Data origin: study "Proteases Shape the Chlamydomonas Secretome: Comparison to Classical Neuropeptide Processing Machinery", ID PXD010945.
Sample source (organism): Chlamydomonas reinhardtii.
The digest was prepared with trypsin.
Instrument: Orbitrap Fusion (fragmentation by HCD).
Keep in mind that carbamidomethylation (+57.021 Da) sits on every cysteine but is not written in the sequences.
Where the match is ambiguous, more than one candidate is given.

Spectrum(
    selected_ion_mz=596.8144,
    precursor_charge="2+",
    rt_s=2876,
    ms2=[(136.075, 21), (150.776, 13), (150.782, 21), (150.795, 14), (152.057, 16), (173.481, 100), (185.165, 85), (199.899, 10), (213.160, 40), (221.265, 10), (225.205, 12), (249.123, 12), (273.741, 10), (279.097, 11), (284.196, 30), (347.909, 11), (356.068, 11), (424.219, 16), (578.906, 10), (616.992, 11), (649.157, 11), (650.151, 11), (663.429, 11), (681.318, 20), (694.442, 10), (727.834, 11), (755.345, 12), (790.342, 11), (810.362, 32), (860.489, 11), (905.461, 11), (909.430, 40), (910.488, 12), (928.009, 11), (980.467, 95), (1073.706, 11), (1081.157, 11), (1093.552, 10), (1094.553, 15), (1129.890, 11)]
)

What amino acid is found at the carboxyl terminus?
That is lysine (K).

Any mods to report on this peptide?
No, there is none to report.

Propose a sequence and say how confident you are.
VLAVEQEYNK, probability 0.99

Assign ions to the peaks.
* 136.075 = imm Y
* 185.165 = a2
* 213.160 = b2
* 284.196 = b3
* 424.219 = y3
* 681.318 = y5
* 810.362 = y6
* 909.430 = y7
* 980.467 = y8
* 1093.552 = y9